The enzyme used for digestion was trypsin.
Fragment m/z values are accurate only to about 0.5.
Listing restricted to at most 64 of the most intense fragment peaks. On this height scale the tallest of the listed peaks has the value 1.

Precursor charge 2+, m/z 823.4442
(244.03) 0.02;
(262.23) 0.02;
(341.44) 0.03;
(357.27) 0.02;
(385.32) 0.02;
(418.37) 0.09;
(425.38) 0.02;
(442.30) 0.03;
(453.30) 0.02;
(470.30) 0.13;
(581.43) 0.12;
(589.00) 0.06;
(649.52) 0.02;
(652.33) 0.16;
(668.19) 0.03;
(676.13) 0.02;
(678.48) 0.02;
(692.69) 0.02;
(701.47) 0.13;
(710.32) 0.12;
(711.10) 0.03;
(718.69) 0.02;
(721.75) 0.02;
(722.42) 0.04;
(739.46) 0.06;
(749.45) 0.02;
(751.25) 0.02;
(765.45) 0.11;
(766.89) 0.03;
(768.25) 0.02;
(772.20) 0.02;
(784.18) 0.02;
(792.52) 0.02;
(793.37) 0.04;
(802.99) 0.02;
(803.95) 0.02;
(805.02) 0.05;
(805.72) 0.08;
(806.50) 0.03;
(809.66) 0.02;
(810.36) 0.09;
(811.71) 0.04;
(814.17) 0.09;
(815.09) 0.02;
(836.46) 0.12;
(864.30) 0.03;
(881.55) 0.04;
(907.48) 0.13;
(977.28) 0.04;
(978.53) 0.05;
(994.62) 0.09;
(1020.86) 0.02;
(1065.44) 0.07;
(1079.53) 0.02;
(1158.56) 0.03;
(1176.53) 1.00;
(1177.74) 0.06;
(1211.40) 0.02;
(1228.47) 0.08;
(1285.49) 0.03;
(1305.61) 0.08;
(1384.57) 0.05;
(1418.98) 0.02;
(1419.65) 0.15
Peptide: IINEPTAAALAYGVDK 99%
Mods: none
Chemical formula: C74H120N18O24
Share of listed intensity explained: 80%
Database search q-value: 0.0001
Order not shown by the fragments: P5-T6, D15-K16
Ions assigned:
m/z 262.23: y2 +DK
m/z 418.37: y4 +GV
m/z 581.43: y5 +Y
m/z 652.33: y6 +A
m/z 765.45: y7 +L
m/z 836.46: y8 +A
m/z 907.48: y9 +A
m/z 978.53: y10 +A
m/z 1176.53: y12 +PT
m/z 589.00: y12^2
m/z 1305.61: y13 +E
m/z 1419.65: y14 +N
m/z 710.32: y14^2
m/z 766.89: y15^2 +I
m/z 341.44: b3 +IIN
m/z 470.30: b4 +E
m/z 668.19: b6 +PT
m/z 739.46: b7 +A
m/z 810.36: b8 +A
m/z 881.55: b9 +A
m/z 994.62: b10 +L
m/z 1065.44: b11 +A
m/z 1228.47: b12 +Y
m/z 1285.49: b13 +G
m/z 1384.57: b14 +V
m/z 244.03: y2-H2O
m/z 1158.56: y12-H2O
m/z 701.47: y14-H2O^2
m/z 722.42: b7-NH3
m/z 793.37: b8-NH3
m/z 442.30: a4
m/z 814.17: precursor-H2O^2